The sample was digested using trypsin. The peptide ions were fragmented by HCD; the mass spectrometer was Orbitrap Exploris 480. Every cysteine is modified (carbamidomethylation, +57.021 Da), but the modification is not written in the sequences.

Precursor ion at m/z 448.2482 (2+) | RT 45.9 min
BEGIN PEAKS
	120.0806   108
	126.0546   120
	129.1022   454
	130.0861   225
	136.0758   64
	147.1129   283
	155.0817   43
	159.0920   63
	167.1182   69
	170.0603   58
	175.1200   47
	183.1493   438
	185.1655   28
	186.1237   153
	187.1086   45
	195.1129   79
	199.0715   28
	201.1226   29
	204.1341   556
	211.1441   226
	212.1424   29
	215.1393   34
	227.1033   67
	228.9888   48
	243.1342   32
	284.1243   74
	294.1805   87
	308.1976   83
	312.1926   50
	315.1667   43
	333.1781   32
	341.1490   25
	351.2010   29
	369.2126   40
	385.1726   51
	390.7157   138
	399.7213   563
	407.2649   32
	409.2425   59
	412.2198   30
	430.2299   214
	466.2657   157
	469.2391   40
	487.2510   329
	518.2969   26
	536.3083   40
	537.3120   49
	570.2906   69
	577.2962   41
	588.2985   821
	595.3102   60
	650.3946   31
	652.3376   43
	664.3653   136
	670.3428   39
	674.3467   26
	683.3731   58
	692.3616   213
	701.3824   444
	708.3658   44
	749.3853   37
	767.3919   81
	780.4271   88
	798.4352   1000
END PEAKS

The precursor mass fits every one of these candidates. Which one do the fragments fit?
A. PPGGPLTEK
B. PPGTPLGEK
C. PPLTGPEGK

The answer is PPLTGPEGK, option C. Ion matches (b and y): 7 for A, 8 for B and 15 for C.

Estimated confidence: almost certain
Identified fragments: [(129.1022, "y1-H2O"), (130.0861, "y1-NH3"), (147.1129, "y1"), (155.0817, "internal-GP"), (167.1182, "a2"), (183.1493, "internal-PL-CO"), (186.1237, "y2-H2O"), (187.1086, "y2-NH3"), (195.1129, "b2"), (204.1341, "y2"), (211.1441, "internal-PL"), (215.1393, "internal-LT"), (227.1033, "internal-PE"), (284.1243, "internal-GPE"), (294.1805, "internal-PLT-H2O"), (308.1976, "b3"), (312.1926, "internal-PLT"), (315.1667, "y3-H2O"), (333.1781, "y3"), (369.2126, "internal-PLTG"), (385.1726, "internal-TGPE"), (390.7157, "y8-H2O^2"), (399.7213, "y8^2"), (409.2425, "b4"), (412.2198, "y4-H2O"), (430.2299, "y4"), (466.2657, "b5"), (469.2391, "y5-H2O"), (487.2510, "y5"), (570.2906, "y6-H2O"), (588.2985, "y6"), (595.3102, "internal-PLTGPE"), (664.3653, "a7"), (674.3467, "b7-H2O"), (683.3731, "y7-H2O"), (692.3616, "b7"), (701.3824, "y7"), (749.3853, "b8"), (780.4271, "y8-H2O"), (798.4352, "y8")]